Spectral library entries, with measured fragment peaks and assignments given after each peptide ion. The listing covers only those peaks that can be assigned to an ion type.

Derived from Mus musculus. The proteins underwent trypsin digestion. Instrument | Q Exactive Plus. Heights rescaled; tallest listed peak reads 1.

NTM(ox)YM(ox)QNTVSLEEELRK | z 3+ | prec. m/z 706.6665
[147.112]=0.07 y1
[173.128]=0.20 int. TV-CO
[187.108]=0.04 int. VS
[188.102]=0.09 a2
[198.089]=0.04 b2-H2O
[201.123]=0.21 int. TV
[216.097]=0.07 b2
[283.110]=0.05 int. M(ox)Y-CO
[303.211]=0.04 y2
[311.105]=0.05 int. M(ox)Y
[416.296]=0.05 y3
[502.273]=0.08 y8^2
[545.341]=0.10 y4
[674.382]=0.25 y5
[714.872]=0.04 y12-NH3^2
[723.378]=0.05 y12^2
[783.289]=0.05 b6-H2O
[784.261]=0.06 b6-NH3
[785.410]=0.05 y6-H2O
[803.421]=0.38 y6
[878.431]=0.08 y14^2
[916.509]=0.23 y7
[985.525]=0.05 y8-H2O
[1003.540]=1.00 y8
[1102.609]=0.22 y9
[1203.667]=0.09 y10
Confidence in the match: near certain

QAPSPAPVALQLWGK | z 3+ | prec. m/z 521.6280
[129.102]=0.59 y1-H2O
[130.086]=0.15 y1-NH3
[147.112]=0.15 y1
[159.092]=0.48 immonium W
[172.107]=0.15 a2
[204.134]=0.50 y2
[268.165]=0.28 int. APV
[313.186]=0.23 int. ALQ
[353.183]=0.59 int. APSP
[366.176]=0.24 b4-H2O
[390.213]=0.75 y3
[503.296]=0.59 y4
[534.265]=0.68 b6-H2O
[535.256]=0.20 b6-NH3
[552.275]=1.00 b6
[631.357]=0.15 y5
[744.445]=0.14 y6
[815.476]=1.00 y7
[1011.595]=0.15 y9
Confidence in the match: near certain

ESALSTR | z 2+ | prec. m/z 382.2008
[84.045]=0.09 immonium E-H2O
[86.097]=1.00 immonium L/I
[102.055]=0.06 a1
[131.081]=0.02 int. SA-CO
[157.133]=0.05 int. AL-CO
[158.092]=0.03 y1-NH3
[159.076]=0.02 int. SA
[173.128]=0.02 int. LS-CO
[175.119]=0.16 y1
[185.129]=0.02 int. AL
[189.087]=0.04 a2
[199.071]=0.07 b2-H2O
[201.124]=0.02 int. LS
[217.082]=0.02 b2
[238.645]=0.03 y4^2
[270.108]=0.02 b3-H2O
[276.167]=0.06 y2
[363.198]=0.46 y3
[476.282]=0.17 y4
[547.318]=0.13 y5
[634.355]=0.04 y6
Confidence in the match: near certain